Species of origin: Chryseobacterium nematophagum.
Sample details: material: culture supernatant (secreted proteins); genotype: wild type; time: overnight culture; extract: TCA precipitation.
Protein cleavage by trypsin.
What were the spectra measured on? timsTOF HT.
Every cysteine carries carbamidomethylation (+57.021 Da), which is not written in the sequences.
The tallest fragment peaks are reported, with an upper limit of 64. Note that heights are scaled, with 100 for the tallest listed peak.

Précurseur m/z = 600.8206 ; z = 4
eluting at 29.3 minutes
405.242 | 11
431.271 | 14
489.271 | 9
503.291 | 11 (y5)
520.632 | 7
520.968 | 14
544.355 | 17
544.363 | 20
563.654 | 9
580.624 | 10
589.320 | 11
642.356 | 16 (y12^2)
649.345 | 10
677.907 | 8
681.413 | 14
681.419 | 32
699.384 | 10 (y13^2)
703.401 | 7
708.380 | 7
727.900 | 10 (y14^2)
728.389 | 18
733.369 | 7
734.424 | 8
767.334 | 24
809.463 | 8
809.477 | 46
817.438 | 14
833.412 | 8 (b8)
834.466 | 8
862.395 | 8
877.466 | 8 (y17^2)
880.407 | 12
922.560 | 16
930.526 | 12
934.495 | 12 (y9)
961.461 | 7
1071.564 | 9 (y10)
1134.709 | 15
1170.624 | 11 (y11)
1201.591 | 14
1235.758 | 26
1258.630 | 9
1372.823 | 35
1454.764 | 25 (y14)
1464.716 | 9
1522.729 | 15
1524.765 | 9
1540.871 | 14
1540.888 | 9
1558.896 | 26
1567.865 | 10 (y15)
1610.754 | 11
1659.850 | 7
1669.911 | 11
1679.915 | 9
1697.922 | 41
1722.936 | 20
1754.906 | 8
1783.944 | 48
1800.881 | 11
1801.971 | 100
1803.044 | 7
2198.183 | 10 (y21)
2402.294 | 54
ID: TTSKTQDALGNIVHSTDKGGTIR
Confidence: 90%
Elemental formula: C99H170N32O37
Calculated monoisotopic mass: 2399.2405 Da
Precursor error: +5.3 ppm
Explained intensity: 13%
Cleavages seen: 10 of 22
Protein match: Teneurin-like YD-shell domain-containing protein (D1632_10710, A0A3M7LBY0)
Residues: 640-662
Species: Chryseobacterium nematophagum
Stretches of unproven order: S3-Q6, D7-A8, S15-K18, G19-R23